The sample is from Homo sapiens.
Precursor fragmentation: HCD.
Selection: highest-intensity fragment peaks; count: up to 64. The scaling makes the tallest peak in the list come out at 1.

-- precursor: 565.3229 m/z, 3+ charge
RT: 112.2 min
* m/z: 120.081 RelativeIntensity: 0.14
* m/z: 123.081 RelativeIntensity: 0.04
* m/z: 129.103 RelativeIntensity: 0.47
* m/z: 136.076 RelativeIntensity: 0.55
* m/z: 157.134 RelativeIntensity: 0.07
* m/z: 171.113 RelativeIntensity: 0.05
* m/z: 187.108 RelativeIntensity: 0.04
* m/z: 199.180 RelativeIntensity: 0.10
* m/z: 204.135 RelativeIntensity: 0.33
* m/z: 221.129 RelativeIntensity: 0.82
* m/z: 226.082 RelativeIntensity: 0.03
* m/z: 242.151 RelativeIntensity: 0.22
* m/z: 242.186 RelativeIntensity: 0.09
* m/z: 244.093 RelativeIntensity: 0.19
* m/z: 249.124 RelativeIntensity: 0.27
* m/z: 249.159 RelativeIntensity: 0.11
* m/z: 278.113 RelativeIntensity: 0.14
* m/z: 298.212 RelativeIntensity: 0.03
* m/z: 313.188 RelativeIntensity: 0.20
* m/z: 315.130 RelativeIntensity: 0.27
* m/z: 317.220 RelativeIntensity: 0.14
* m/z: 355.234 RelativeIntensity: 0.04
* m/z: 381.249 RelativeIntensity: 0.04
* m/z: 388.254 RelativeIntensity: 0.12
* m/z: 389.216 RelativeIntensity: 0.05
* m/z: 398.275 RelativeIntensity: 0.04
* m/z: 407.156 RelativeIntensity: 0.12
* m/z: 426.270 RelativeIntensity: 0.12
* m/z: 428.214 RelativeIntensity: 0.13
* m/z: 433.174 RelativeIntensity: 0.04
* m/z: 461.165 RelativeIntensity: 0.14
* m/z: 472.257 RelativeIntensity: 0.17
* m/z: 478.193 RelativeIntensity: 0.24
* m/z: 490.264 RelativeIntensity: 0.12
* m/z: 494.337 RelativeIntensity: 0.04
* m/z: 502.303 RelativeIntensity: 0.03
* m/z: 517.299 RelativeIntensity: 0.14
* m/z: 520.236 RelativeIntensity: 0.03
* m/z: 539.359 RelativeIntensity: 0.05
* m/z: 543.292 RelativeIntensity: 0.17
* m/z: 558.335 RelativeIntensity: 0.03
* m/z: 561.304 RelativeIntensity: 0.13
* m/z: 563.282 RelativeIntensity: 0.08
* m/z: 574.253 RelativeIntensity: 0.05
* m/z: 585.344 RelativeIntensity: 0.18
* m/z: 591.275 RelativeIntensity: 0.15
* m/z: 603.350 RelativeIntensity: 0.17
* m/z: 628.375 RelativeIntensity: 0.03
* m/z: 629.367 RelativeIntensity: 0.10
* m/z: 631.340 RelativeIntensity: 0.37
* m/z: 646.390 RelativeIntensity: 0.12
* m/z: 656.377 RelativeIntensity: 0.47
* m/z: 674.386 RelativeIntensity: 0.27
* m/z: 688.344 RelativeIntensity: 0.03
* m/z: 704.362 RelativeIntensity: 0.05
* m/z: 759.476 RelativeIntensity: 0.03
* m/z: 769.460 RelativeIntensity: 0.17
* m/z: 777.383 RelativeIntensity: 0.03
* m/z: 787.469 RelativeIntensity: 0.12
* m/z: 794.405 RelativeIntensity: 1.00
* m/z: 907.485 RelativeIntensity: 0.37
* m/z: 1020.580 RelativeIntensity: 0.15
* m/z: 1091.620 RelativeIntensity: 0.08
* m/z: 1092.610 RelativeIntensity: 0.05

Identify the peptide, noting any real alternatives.
TFLGALALIYNEALKG (0.99)

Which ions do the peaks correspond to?
y2: 204.135
y3: 317.220
y4: 388.254
y5: 517.299
y6: 631.340
y7: 794.405
y8: 907.485
y9: 1020.580
y10: 1091.620
b2: 249.124
b5: 490.264
b6: 603.350
b7: 674.386
b8: 787.469
y2-NH3: 187.108
y7-NH3: 777.383
y12-H2O^2: 629.367
b5-H2O: 472.257
b6-H2O: 585.344
b7-H2O: 656.377
b8-H2O: 769.460
a2: 221.129
a7: 646.390
a8: 759.476
LG internal: 171.113
NE-H2O internal: 226.082
LGA internal: 242.151
LK internal: 242.186
NE internal: 244.093
YN internal: 278.113
LAL internal: 298.212
GALA internal: 313.188
NEA internal: 315.130
LGAL internal: 355.234
FLGA internal: 389.216
YNE internal: 407.156
NEAL internal: 428.214
YNEA internal: 478.193
IYNE internal: 520.236
imm(F): 120.081
imm(Y): 136.076

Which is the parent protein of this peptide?
Protein S100-A6 (S100A6, P06703), residues 75 to 90.